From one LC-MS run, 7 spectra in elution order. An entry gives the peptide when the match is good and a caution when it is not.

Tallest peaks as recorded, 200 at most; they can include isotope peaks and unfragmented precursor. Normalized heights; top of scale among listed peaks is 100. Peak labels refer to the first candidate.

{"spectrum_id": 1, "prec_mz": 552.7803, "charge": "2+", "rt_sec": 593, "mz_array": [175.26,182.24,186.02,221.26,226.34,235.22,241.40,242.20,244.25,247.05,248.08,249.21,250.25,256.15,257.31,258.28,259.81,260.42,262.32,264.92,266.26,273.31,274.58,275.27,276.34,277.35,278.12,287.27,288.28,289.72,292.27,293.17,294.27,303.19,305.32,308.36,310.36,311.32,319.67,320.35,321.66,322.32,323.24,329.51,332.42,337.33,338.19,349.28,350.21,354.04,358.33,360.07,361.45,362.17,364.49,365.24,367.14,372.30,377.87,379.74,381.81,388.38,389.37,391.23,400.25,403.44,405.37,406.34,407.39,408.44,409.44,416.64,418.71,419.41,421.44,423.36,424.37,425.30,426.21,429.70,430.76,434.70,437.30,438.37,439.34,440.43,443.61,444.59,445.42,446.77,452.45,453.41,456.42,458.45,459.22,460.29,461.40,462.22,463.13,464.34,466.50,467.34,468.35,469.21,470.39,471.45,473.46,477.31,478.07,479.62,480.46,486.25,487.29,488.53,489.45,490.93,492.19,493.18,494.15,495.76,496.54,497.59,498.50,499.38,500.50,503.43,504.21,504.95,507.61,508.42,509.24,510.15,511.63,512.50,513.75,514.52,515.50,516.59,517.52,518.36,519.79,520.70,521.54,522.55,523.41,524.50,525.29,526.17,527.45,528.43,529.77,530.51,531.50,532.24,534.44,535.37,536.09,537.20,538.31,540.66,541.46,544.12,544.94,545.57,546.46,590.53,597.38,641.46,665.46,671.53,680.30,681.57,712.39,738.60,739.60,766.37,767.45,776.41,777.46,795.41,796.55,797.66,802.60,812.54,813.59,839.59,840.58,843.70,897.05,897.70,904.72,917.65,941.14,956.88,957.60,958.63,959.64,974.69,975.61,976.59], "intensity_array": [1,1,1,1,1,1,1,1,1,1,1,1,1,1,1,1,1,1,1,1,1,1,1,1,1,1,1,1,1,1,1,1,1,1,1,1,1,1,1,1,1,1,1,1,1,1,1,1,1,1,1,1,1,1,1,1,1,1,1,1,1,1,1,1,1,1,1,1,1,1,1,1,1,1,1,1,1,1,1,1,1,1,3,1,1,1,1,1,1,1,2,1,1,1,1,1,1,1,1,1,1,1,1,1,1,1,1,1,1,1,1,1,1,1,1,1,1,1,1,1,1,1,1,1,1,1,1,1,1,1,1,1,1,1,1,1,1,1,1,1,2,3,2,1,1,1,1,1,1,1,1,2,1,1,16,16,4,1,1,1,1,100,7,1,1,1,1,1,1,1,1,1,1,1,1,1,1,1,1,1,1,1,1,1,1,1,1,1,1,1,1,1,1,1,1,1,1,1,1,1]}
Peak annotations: 544.12 [parent-H2O++]
Top hit: QHTPHQTQK
Confidence: 60%
Runners-up: something else (40%)

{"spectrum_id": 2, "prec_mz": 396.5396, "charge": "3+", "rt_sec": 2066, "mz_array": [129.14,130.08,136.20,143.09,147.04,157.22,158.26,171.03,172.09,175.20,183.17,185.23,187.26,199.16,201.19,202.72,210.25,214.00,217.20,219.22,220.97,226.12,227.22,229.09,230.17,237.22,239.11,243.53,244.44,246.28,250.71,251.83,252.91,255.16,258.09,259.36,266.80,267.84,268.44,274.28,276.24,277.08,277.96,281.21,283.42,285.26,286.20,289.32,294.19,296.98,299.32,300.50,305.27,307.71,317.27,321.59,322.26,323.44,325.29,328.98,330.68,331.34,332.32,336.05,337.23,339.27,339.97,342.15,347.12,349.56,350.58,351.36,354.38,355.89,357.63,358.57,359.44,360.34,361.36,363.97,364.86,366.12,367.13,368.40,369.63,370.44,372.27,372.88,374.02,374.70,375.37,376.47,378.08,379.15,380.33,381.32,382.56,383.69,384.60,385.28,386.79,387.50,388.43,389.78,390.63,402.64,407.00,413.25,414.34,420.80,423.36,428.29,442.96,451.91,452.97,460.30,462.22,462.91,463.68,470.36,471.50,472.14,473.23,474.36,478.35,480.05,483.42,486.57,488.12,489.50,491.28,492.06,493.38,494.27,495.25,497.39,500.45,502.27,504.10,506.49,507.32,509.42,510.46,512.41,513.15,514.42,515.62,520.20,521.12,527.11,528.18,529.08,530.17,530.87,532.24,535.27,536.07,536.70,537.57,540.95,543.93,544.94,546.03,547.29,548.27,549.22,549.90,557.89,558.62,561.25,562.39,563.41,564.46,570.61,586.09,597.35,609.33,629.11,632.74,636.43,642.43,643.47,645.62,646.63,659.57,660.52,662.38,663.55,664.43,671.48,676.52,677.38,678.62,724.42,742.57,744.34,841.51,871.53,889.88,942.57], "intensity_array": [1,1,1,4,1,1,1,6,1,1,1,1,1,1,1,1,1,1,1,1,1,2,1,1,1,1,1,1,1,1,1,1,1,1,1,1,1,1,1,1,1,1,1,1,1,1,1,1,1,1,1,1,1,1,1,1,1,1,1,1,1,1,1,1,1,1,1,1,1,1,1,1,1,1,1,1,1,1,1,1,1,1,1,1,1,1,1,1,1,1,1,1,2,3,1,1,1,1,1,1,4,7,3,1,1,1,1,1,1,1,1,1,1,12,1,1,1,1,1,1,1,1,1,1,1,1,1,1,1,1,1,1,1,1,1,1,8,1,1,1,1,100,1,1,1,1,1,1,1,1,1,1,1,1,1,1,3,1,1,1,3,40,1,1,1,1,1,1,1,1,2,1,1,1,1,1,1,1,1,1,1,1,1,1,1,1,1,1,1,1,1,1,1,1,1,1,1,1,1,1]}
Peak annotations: 451.91 [y8++]; 509.42 [y9++]; 544.94 [y10++]; 171.03 [b2]; 500.45 [y9-H2O++]; 143.09 [a2]
Top hit: VADGTFHIAEK
Confidence: 90%

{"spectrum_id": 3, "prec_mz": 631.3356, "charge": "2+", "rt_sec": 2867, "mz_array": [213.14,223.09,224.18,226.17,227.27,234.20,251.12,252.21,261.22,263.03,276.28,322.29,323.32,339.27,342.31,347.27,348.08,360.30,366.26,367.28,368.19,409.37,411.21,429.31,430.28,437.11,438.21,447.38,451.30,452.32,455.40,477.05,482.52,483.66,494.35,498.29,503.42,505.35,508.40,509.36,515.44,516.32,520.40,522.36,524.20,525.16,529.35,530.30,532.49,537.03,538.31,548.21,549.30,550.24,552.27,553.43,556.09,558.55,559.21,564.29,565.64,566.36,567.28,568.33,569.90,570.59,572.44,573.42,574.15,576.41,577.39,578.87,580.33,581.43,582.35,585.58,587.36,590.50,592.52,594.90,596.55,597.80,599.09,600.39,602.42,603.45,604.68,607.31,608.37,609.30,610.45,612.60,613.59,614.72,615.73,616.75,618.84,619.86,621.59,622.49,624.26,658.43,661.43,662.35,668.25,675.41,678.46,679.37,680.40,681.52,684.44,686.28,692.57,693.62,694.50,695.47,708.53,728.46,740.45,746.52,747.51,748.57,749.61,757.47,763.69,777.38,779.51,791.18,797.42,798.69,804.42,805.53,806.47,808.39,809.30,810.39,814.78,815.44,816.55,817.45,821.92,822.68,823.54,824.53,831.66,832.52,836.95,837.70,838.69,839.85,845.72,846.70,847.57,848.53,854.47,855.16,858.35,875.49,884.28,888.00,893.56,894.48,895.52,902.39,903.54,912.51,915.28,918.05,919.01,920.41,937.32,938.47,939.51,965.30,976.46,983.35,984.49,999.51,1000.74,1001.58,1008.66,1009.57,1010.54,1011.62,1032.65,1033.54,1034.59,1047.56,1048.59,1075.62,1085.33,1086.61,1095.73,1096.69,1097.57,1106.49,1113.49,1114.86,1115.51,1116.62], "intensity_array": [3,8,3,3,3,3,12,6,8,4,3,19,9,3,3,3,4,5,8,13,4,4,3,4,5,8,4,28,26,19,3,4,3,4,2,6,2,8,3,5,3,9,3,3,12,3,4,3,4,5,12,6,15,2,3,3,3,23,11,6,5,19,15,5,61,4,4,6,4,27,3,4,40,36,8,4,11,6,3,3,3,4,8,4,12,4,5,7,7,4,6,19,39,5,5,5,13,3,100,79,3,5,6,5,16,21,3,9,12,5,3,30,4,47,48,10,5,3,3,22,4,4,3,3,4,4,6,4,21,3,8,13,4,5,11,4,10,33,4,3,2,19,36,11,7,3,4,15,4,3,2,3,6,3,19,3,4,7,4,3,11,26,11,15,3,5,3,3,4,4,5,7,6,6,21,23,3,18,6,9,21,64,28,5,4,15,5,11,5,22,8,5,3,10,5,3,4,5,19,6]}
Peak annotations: 261.22 [y2]; 360.30 [y3]; 447.38 [y4]; 576.41 [y5]; 675.41 [y6]; 746.52 [y7]; 875.49 [y8]; 976.46 [y9]; 1075.62 [y10]; 538.31 [y10++]; 516.32 [b5]; 587.36 [b6]; 686.28 [b7]; 815.44 [b8]; 902.39 [b9]; 1001.58 [b10]; 1115.51 [b11]; 498.29 [b5-H2O]; 797.42 [b8-H2O]; 577.39 [y5 M+1]; 747.51 [y7 M+1]; 816.55 [b8 M+1]; 903.54 [b9 M+1]; 1116.62 [b11 M+1]
Top hit: SVVTEAVESVNK
Confidence: 99%

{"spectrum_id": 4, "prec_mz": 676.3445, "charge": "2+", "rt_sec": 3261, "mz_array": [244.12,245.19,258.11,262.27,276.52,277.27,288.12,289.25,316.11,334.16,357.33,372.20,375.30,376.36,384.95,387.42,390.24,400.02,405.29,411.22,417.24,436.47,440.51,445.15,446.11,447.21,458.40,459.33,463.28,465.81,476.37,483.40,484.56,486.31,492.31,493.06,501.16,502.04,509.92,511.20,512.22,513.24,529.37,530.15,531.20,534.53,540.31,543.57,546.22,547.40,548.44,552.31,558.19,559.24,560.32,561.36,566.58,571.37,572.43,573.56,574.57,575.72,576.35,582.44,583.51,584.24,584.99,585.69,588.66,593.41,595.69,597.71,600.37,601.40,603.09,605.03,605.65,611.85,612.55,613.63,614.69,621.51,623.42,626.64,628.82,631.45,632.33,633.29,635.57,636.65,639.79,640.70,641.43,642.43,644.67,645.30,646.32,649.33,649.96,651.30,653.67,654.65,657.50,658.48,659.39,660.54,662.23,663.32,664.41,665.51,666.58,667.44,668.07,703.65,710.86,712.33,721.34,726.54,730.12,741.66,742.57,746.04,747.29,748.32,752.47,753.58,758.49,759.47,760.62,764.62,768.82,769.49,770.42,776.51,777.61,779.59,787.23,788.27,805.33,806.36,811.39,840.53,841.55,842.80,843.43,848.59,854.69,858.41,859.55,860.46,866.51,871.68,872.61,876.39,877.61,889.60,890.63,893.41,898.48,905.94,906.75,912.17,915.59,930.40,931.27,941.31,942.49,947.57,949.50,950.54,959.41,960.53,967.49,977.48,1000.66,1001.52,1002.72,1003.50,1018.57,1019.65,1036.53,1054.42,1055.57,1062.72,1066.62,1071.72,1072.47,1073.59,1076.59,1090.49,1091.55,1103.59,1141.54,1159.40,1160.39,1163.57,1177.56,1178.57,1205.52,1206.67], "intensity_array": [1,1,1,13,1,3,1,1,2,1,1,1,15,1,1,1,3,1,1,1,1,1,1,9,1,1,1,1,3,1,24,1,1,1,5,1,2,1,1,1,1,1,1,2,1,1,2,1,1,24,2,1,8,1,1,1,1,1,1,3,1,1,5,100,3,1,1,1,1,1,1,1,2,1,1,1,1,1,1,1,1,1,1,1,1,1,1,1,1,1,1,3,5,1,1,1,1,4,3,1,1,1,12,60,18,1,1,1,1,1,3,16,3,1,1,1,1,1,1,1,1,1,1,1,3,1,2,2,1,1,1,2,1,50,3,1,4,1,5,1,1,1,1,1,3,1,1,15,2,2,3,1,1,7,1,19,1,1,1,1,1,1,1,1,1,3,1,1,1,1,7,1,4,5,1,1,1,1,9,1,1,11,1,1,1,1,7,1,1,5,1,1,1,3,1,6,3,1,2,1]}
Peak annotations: 262.27 [y2]; 375.30 [y3]; 476.37 [y4]; 547.40 [y5]; 776.51 [y7]; 889.60 [y8]; 1018.57 [y9]; 463.28 [b4]; 576.35 [b5]; 805.33 [b7]; 876.39 [b8]; 977.48 [b9]; 1090.49 [b10]; 1177.56 [b11]; 657.50 [y6-H2O]; 658.48 [y6-NH3]; 759.47 [y7-NH3]; 445.15 [b4-H2O]; 858.41 [b8-H2O]; 667.44 [parent-H2O++]; 376.36 [y3 M+1]; 446.11 [b4-H2O M+1]; 760.62 [y7-NH3 M+1]; 777.61 [y7 M+1]; 806.36 [b7 M+1]; 859.55 [b8-H2O M+1]; 890.63 [y8 M+1]; 1019.65 [y9 M+1]; 1091.55 [b10 M+1]; 1178.57 [b11 M+1]
Top hit: EGFELTQATLSR
Confidence: 99%

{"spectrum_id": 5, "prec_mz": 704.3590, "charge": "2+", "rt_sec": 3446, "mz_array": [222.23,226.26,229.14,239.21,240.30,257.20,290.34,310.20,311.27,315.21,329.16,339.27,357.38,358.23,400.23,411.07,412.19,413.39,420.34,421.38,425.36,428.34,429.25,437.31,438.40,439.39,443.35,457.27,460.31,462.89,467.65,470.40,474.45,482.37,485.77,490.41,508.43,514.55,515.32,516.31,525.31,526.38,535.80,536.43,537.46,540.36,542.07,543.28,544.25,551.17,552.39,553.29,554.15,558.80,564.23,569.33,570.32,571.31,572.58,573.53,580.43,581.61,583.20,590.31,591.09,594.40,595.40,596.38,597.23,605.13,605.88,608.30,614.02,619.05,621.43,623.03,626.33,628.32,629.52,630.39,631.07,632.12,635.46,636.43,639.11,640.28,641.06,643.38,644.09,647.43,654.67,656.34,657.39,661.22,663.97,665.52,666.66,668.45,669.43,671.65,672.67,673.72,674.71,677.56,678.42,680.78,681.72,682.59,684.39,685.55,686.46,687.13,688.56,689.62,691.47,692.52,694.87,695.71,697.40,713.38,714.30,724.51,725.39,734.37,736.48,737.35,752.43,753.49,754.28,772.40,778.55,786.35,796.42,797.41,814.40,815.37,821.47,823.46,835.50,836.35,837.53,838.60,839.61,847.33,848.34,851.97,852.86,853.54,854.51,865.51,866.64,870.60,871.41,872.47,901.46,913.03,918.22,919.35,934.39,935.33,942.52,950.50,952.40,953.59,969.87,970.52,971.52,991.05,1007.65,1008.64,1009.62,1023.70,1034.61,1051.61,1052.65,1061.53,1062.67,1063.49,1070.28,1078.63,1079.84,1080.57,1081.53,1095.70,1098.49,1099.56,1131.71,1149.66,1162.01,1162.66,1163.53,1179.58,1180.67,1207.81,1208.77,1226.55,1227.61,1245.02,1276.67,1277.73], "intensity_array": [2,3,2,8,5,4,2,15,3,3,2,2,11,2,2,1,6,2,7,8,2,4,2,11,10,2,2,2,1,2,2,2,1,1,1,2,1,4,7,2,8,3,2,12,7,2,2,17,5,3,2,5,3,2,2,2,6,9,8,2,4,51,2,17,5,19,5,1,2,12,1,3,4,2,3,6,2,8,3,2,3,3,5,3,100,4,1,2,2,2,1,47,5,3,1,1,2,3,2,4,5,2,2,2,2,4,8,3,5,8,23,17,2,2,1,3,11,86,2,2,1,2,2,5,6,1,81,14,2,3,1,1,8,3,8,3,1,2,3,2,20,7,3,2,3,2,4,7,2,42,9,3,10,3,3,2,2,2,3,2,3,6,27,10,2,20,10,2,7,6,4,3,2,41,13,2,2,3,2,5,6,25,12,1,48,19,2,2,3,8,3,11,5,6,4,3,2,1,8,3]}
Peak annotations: 310.20 [y2]; 594.40 [y5]; 752.43 [y7]; 865.51 [y8]; 1051.61 [y9]; 1179.58 [y10]; 590.31 [y10++]; 1276.67 [y11]; 639.11 [y11++]; 543.28 [b4]; 656.34 [b5]; 814.40 [b7]; 871.41 [b8]; 970.52 [b9]; 1098.49 [b10]; 734.37 [y7-H2O]; 1034.61 [y9-NH3]; 1162.66 [y10-NH3]; 525.31 [b4-H2O]; 796.42 [b7-H2O]; 1080.57 [b10-H2O]; 329.16 [a3]; 515.32 [a4]; 628.32 [a5]; 695.71 [parent-H2O++]; 526.38 [b4-H2O M+1]; 544.25 [b4 M+1]; 595.40 [y5 M+1]; 657.39 [b5 M+1]; 753.49 [y7 M+1]; 815.37 [b7 M+1]; 866.64 [y8 M+1]; 872.47 [b8 M+1]; 971.52 [b9 M+1]; 1052.65 [y9 M+1]; 1099.56 [b10 M+1]; 1163.53 [y10-NH3 M+1]; 1180.67 [y10 M+1]; 1277.73 [y11 M+1]
Top hit: MPQWLGTGVQKY
Confidence: 99%

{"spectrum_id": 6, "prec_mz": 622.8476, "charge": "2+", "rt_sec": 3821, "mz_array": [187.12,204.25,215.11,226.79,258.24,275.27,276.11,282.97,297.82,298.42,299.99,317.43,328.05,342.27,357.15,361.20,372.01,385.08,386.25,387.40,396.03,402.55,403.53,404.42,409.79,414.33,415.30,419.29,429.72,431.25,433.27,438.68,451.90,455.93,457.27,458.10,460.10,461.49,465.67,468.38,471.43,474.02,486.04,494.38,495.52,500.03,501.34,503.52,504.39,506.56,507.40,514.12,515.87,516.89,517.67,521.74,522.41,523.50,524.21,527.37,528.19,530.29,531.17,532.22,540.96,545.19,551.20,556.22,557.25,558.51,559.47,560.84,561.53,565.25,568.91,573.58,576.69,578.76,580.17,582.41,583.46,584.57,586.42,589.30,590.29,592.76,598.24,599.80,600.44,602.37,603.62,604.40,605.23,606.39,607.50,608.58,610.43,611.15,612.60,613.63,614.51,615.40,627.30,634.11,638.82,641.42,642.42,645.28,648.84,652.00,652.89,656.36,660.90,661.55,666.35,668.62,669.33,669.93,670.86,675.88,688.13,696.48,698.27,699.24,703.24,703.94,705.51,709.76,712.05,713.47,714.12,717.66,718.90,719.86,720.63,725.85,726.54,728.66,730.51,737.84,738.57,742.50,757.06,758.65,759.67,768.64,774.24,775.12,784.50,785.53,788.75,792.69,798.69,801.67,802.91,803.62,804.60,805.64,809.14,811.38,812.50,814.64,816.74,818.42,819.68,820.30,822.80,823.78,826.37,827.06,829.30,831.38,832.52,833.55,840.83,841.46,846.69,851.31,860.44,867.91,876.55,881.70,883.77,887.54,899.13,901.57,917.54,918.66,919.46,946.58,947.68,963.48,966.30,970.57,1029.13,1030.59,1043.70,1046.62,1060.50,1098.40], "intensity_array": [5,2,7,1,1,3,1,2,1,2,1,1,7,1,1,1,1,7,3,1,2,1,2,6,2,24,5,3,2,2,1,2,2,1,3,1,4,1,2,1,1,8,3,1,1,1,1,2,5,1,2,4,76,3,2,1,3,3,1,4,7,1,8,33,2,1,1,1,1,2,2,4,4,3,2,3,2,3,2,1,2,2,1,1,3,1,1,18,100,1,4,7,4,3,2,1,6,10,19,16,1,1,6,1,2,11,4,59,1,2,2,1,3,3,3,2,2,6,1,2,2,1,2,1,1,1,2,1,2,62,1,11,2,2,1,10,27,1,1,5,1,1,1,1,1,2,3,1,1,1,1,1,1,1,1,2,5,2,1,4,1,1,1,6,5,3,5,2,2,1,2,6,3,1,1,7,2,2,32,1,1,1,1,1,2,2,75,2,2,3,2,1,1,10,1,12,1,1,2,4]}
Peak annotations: 275.27 [y2]; 600.44 [y5]; 713.47 [y6]; 860.44 [y7]; 917.54 [y8]; 1030.59 [y9]; 515.87 [y9++]; 215.11 [b2]; 328.05 [b3]; 385.08 [b4]; 532.22 [b5]; 645.28 [b6]; 841.46 [b8]; 970.57 [b9]; 627.30 [b6-H2O]; 187.12 [a2]; 918.66 [y8 M+1]
Top hit: DVIGFIPVEQK
Confidence: 99%

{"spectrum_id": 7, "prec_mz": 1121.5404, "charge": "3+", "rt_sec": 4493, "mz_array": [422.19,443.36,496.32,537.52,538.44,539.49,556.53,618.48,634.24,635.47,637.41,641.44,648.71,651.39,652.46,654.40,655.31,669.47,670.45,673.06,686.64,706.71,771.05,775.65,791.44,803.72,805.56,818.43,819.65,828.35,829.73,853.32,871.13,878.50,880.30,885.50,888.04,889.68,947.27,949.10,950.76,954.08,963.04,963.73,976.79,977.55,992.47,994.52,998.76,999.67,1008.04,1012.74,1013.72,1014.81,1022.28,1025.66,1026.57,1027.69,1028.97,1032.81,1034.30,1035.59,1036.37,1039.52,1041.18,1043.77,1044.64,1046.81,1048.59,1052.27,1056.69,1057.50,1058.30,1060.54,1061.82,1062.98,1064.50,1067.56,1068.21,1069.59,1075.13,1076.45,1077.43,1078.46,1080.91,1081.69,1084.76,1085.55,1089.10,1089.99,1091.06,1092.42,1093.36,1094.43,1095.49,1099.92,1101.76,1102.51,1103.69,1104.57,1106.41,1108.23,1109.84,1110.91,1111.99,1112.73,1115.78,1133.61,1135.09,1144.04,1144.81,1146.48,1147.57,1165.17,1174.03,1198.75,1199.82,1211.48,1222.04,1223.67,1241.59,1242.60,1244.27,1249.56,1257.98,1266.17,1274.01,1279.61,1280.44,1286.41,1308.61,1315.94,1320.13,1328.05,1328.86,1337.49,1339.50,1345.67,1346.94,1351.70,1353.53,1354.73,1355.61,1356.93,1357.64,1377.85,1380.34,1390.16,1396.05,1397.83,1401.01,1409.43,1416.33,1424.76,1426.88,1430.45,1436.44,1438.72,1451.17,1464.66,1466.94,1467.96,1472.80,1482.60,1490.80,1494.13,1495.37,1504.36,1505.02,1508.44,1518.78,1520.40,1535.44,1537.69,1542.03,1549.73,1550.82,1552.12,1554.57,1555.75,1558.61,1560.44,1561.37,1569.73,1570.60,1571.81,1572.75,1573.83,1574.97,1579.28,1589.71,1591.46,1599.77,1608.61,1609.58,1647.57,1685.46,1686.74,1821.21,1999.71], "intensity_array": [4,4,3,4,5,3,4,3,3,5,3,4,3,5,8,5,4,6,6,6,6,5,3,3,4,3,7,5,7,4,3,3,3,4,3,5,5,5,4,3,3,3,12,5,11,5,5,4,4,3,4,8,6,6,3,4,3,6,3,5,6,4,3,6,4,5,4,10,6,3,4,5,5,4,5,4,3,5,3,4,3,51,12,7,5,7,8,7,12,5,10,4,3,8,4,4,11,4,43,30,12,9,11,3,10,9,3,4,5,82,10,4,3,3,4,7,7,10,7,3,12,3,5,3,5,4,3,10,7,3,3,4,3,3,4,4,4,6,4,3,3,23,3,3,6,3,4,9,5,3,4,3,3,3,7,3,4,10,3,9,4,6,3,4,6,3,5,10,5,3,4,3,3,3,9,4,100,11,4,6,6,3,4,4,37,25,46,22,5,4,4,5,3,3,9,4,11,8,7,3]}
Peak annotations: 1108.23 [y10]; 963.04 [y18++]; 1046.81 [y20++]; 1144.04 [y22++]; 1354.73 [y27++]; 1390.16 [y28++]; 1504.36 [y30++]; 1076.45 [b13]; 1438.72 [b17]; 1279.61 [b28++]; 1550.82 [b33++]; 1542.03 [b33-H2O++]; 1077.43 [b13 M+1]
Top hit: VGAGAPMAPGAPVPPPAPSATPDFTMGDAKDDLPF
Confidence: 90%

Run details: The origin of the sample is Bacteroides thetaiotaomicron. Bacteroides thetaiotaomicron strain 3731 was grown on seaweed-derived carrageenan or galactose as the sole carbon source, in triplicate. Soluble, secreted and membrane proteomes were enriched and analysed by LC-MS/MS to find proteins used in seaweed polysaccharide degradation. The sample: strain: 3731. The enzyme used for digestion was trypsin. The instrument was LTQ Orbitrap Classic, and the fragmentation method was CID. Fragments were measured at unit resolution, so match them within 0.5 m/z.